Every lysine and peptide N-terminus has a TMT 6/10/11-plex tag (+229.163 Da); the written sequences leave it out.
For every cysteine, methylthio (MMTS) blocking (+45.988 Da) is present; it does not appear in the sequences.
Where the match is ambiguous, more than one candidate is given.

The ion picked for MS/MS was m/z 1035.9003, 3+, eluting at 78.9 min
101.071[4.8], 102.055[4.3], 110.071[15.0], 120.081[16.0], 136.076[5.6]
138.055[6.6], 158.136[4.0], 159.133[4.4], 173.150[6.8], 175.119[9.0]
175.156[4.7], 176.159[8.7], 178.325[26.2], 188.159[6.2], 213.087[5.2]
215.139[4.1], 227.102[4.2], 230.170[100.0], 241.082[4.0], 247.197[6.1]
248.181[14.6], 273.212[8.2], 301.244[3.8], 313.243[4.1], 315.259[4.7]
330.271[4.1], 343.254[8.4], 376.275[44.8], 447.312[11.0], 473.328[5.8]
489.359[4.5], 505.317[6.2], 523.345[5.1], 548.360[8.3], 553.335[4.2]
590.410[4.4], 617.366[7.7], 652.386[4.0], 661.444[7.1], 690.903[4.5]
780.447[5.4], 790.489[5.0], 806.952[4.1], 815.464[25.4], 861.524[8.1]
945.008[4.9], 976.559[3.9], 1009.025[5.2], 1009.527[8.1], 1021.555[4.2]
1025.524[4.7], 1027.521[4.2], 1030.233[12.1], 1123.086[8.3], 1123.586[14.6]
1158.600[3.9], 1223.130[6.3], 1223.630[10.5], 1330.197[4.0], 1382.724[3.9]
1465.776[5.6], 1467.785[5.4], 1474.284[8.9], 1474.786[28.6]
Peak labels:
102.055 → immonium E
230.170 → intact tag
315.259 → a1+
343.254 → b1+
376.275 → y1+
447.312 → y2+
548.360 → y3+
661.444 → y4+
790.489 → y5+
806.952 → b10-NH3++
815.464 → b10++
861.524 → y6+
976.559 → y7+
1009.025 → b13++
1009.527 → b13++ isotope
1123.086 → b15++
1123.586 → b15++ isotope
1158.600 → b16++
1223.130 → b17++
1223.630 → b17++ isotope
1330.197 → b19++
Interpretation: IKEVTERAEDEEEIN[Deamidated]AELTAK, probable
Modified residues: deamidation on N15
Molecular formula: C125[13C]12H228N29[15N]3O48
Precursor error: +3.0 ppm
Explained intensity: 49%
Bond coverage: 10 of 20
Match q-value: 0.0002
Stretches of unproven order: K2-D10

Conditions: The specimen is from Mus musculus. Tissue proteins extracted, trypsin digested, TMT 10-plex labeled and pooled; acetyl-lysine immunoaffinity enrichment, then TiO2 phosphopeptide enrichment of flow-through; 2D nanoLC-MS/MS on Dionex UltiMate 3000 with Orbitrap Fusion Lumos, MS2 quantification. The protease here was trypsin. Source instrument: Orbitrap Fusion Lumos.